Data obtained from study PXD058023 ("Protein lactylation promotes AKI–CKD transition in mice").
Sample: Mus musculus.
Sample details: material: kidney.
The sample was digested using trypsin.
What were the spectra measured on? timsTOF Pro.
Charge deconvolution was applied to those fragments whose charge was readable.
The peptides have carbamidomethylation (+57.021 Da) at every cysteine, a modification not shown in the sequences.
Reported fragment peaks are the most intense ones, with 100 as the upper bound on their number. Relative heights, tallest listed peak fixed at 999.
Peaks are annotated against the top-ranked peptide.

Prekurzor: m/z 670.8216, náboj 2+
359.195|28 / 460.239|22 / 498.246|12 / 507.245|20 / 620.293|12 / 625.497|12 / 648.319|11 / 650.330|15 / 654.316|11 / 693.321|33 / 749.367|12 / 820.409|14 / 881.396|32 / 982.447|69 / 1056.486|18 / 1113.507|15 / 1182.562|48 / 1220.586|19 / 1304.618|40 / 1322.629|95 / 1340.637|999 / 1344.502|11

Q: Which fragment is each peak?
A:
507.245	y5
693.321	y6
881.396	y8
982.447	y9
1182.562	y10
620.293	y11^2
359.195	b3
460.239	b4
648.319	b6
1340.637	p

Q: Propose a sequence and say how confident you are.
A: TGK(+72.02)TSTWSGESK
P(correct): 0.90